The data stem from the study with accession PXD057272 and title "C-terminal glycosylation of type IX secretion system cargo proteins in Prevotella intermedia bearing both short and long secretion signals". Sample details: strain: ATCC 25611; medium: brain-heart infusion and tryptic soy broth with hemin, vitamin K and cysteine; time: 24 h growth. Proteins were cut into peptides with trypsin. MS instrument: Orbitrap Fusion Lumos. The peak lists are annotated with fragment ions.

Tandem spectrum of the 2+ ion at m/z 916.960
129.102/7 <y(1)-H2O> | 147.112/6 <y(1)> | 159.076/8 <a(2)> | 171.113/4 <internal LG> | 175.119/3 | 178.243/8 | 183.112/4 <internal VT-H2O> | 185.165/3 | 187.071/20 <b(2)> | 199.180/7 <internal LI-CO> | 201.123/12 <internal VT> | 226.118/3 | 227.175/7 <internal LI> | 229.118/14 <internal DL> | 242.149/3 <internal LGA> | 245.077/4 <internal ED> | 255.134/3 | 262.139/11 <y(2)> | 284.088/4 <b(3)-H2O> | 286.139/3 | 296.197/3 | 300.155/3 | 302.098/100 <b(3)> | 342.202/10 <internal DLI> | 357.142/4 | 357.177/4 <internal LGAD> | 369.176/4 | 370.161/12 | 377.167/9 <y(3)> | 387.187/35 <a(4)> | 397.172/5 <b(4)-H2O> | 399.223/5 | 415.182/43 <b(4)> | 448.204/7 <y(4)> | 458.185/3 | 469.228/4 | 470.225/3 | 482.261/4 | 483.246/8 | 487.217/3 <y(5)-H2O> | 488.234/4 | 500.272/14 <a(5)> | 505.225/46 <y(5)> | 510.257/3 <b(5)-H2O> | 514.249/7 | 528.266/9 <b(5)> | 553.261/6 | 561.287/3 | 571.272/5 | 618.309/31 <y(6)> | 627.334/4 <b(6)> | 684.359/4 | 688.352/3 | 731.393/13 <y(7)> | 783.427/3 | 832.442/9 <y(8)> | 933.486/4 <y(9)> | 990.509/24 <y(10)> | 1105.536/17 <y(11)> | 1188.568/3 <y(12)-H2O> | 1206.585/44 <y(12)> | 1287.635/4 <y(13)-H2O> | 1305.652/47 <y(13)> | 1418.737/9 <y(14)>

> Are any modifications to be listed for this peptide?
None.

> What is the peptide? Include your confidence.
GEDLIVTDGTTLLGADDK
Match probability: 99%

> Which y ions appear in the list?
y1, y2, y3, y4, y5, y6, y7, y8, y9, y10, y11, y12, y13 and y14.

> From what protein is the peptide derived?
Peptidase T (pepT, A0A2A6EH26), residues 123 to 140.

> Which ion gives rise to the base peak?
mz=302.098; ion=b(3); description=the first 3 residues (GED), charge 1+

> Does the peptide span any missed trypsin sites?
Missed cleavages: none.